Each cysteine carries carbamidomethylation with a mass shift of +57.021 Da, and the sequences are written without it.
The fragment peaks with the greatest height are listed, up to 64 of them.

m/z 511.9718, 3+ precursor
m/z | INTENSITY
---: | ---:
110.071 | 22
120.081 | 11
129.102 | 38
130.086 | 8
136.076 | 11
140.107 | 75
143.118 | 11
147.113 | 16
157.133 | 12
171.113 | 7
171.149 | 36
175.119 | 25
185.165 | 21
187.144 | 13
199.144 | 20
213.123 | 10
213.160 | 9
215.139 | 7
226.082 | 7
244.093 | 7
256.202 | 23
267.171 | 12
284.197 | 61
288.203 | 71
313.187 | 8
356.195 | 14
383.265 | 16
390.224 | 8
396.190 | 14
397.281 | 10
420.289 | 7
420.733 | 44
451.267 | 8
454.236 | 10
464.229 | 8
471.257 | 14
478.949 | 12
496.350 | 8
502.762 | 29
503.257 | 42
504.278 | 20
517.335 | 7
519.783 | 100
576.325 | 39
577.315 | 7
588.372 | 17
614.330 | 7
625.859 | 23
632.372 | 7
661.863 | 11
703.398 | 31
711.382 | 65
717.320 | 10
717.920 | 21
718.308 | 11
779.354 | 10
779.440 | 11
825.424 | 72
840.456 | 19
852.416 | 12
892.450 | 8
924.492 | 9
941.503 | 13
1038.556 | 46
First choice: VK[Propionyl]VLPTHDASK[Propionyl]VK (90%)
Mods: propionylation on K2 and propionylation on K11
Chemical formula: C70H120N18O20
Mass error: +0.6 ppm
Protein match: Filamin-A (FLNA, P21333)
Residues: 1537-1549
Observed mass: 1532.894 Da
Residues whose order the peaks leave open: S10-V12
Matched peaks: 147.113 y1; 517.335 y4; 588.372 y5; 703.398 y6; 840.456 y7; 420.733 y7++; 941.503 y8; 471.257 y8++; 1038.556 y9; 519.783 y9++; 576.325 y10++; 625.859 y11++; 717.920 y12++; 478.949 y12+++; 284.197 b2; 383.265 b3; 496.350 b4; 129.102 y1-H2O; 130.086 y1-NH3; 267.171 b2-NH3; 288.203 b5-H2O++; 256.202 a2; 185.165 internal-VL-CO; 213.160 internal-VL; 397.281 internal-K[Propionyl]VL; 110.071 H immonium

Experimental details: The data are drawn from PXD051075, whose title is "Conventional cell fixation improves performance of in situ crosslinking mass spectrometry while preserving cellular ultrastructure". The study covers Escherichia coli and Homo sapiens. Sample details: strain: A549; material: cells; treatment: 4% formaldehyde fixation; dose: 1 mM labeling reagent; time: 30 min labeling; medium: Ham's F-12K with 10% FBS. Peptides were generated by digestion with trypsin. Precursors were fragmented using HCD; instrument: Orbitrap Eclipse.